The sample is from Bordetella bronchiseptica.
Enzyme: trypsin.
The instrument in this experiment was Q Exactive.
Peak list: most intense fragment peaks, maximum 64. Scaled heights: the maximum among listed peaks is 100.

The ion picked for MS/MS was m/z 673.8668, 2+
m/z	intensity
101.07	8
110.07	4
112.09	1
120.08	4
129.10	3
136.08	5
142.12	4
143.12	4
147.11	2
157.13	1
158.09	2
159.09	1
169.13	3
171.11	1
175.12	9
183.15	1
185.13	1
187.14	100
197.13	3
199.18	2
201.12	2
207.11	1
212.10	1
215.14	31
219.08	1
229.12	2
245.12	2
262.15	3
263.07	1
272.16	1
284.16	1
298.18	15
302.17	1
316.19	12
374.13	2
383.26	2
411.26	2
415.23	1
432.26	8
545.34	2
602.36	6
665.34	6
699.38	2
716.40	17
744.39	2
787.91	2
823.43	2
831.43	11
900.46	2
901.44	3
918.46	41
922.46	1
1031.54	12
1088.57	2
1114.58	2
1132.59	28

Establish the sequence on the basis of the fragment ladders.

A neutral mass of 1345.719 Da follows from the precursor at m/z 673.8668 with charge 2+.

y series, reading in from the C-terminus, initial value water plus a proton (19.018):
y1 175.12: +156.10 = R
y2 262.15: +87.03 = S
y4 432.26: +170.11 = a gap that may be A + V, or G + L/I (this step gives no order)
y5 545.34: +113.08 = L/I
y6 602.36: +57.02 = G
y7 716.40: +114.04 = N
y8 831.43: +115.03 = D
y9 918.46: +87.03 = S
y10 1031.54: +113.08 = L/I
y11 1132.59: +101.05 = T
Remaining mass between the last y ion and MH+: 214.14 = a gap that may be L/I + T (this step gives no order)

Reading from the N-terminal end, the b series starts at a proton (1.007):
b2 215.14: +214.13 = a gap that may be L/I + T (this step gives no order)
b3 316.19: +101.05 = T

Partial sequence: (214.13 Da)TLSDNGL(170.11 Da)SR. L stands for leucine or isoleucine, which have the same mass.

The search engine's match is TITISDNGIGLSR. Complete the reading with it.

214.13 Da is TI, whose residues add up to 214.132.
170.11 Da is GL, whose residues add up to 170.106.
The whole peptide comes to 1345.720 Da, against 1345.719 measured.

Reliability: near certain, 99%
What each peak is: 112.09 Imm-R-NH3, 143.12 GI-CO internal, 158.09 y1-NH3, 171.11 GI internal, 175.12 y1, 187.14 a2, 197.13 b2-H2O, 201.12 IS internal, 215.14 b2, 245.12 y2-NH3, 262.15 y2, 284.16 TIS-H2O internal, 298.18 b3-H2O, 302.17 TIS internal, 316.19 b3, 374.13 SDNG internal, 411.26 b4-H2O, 415.23 y4-NH3, 432.26 y4, 545.34 y5, 602.36 y6, 699.38 y7-NH3, 716.40 y7, 831.43 y8, 900.46 y9-H2O, 901.44 y9-NH3, 918.46 y9, 1031.54 y10, 1114.58 y11-H2O, 1132.59 y11